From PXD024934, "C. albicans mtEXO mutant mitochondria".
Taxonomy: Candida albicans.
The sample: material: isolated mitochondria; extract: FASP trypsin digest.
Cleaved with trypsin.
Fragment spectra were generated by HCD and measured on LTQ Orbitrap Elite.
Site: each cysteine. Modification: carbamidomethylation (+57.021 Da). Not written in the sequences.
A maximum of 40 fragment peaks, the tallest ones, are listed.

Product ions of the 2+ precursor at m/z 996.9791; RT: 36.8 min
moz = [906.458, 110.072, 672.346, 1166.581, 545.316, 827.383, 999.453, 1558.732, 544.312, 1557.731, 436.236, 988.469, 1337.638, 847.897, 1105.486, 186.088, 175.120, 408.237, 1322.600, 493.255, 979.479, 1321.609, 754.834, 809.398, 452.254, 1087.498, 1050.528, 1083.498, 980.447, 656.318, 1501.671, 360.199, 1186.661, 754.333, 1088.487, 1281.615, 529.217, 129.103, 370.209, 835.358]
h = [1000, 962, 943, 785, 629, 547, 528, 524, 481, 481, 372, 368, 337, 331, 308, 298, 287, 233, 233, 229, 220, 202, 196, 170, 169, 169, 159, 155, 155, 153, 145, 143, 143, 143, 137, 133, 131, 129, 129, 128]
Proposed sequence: ANLHGYGNPYPHPSQGQR (99%)
Molecular formula: C87H125N29O26
Monoisotopic mass: 1991.9351 Da
Precursor mass error: +4.3 ppm
Share of listed intensity explained: 66%
Bonds covered: 11 of 17
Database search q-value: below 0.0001
Protein's organism: Candida albicans
Neutral mass: 1991.944 Da
Residues the ladder does not order: A1-N2, G7-N8, P9-Y10, P13-Q15, G16-Q17
Annotation: imm H 110.072, y1 175.120, b2 186.088, y3 360.199, a4 408.237, b4 436.236, b5 493.255, b6 656.318, y6 672.346, y7 809.398, b8 827.383, y15^2+ 847.897, y8 906.458, parent-NH3^2+ 988.469, b10 1087.498, y10 1166.581, b12 1321.609, y12 1337.638, y14 1557.731, y14 iso1 1558.732